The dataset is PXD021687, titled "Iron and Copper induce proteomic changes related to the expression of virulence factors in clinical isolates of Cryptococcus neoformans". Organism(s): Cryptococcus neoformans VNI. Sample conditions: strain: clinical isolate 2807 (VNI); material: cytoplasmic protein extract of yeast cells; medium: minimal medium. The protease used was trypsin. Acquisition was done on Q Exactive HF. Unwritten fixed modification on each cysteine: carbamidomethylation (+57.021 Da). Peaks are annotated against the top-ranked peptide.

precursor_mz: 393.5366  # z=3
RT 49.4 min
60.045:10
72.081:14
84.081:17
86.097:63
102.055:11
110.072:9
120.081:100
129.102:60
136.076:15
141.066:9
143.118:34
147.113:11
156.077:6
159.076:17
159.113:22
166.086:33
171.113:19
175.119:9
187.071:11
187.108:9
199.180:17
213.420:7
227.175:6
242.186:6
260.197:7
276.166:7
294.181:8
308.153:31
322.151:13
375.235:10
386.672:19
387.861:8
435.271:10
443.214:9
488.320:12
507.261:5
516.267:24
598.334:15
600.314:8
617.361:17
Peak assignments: 120.081: immonium F; 86.097: immonium L/I; 166.086: y1; 386.672: b6++; 84.081: immonium K-NH3; 322.151: b5++; 102.055: immonium E; 60.045: a1; 110.072: immonium H; 443.214: b7++; 387.861: parent-NH3+++; 294.181: y2; 507.261: b8++
First choice: SDRFHELKF
Match probability: 99%
Molecular formula: C54H79N15O15; Intensity explained: 43%; From protein: 60S ribosomal protein L6 (CNAG_02234, J9VSJ2); Residues: 227-235; Species: Cryptococcus neoformans; Precursor neutral mass: 1177.588 Da; Residues whose order the peaks leave open: S1-H5